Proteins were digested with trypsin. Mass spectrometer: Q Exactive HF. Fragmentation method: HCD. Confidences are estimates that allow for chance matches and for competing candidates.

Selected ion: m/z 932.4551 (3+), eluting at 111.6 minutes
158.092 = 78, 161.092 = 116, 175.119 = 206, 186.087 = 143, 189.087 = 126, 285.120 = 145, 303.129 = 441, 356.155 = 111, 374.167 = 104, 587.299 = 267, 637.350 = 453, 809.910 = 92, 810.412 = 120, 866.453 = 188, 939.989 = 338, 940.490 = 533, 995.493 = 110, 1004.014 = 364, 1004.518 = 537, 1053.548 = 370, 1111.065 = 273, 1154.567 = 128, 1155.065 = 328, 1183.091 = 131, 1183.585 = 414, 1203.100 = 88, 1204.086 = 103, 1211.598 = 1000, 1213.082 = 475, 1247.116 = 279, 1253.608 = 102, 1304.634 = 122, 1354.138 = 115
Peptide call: TSNAGGSDVQFLETN(deam)GRPVYQVVAER (prob. 0.98)
Elemental formula: C119H187N35O43
Calculated monoisotopic mass: 2794.3522 Da
Mass error: -3.1 ppm
Share of listed intensity explained: 81%
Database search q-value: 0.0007
Precursor neutral mass: 2794.343 Da
Assignments: y_1 = 175.119, y_11^2 = 637.350, y_14^2 = 809.910, y_15^2 = 866.453, y_16^2 = 939.989, y_17^2 = 1004.014, y_18^2 = 1053.548, y_19^2 = 1111.065, y_20^2 = 1154.567, y_21^2 = 1183.091, y_22^2 = 1211.598, y_23^2 = 1247.116, b_2 = 189.087, b_3 = 303.129, b_4 = 374.167, y_1-NH3 = 158.092, y_17-NH3^2 = 995.493, y_22-NH3^2 = 1203.100, b_3-H2O = 285.120, b_4-H2O = 356.155, a_2 = 161.092, internal NA = 186.087, y_14^2+i = 810.412, y_16^2+i = 940.490, y_17^2+i = 1004.518, y_20^2+i = 1155.065